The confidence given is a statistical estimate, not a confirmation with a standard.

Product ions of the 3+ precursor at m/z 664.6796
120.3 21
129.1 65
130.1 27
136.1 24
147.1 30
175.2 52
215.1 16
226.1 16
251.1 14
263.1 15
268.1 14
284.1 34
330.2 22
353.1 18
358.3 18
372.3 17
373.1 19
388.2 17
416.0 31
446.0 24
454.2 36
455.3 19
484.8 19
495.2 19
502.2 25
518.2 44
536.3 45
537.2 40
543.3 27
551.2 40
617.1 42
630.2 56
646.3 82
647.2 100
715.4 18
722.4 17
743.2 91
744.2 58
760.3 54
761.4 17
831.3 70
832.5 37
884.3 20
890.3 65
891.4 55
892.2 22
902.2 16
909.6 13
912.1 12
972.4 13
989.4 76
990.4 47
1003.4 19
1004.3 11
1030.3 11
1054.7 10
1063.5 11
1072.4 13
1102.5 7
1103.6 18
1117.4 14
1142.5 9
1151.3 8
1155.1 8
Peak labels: a1 129.1; y1 175.2; b2-H2O 268.1; b6++ 372.3; y10++ 495.2; b8++ 502.2; b11++ 617.1; b5 630.2; b6 743.2; y7 760.3; y7 isotope 761.4; y8 831.3; y8 isotope 832.5; b7 890.3; b17++ or y17-H2O++ 909.6; y10-NH3 972.4; y10 989.4; y10 isotope 990.4; b8 1003.4; b8 isotope 1004.3; b9-H2O 1072.4; y11 1102.5
What it could be:
1) REETNLFLSAAASQGNKR (high, 90%)
Mods: none | Monoisotopic mass: 1991.0185 Da | Precursor neutral mass: 1991.017 Da | Residues the ladder does not order: R1-N5, S9-A10, A12-K17

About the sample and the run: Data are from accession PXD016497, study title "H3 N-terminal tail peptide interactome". The sample derives from Xenopus laevis. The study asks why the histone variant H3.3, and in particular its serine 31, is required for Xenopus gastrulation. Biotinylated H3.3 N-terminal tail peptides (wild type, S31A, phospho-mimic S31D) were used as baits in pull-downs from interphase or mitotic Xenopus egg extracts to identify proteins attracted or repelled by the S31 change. Proteolysis: trypsin. Fragmentation was carried out by HCD, with Orbitrap Fusion as the instrument. Fragment m/z values are accurate only to about 0.5.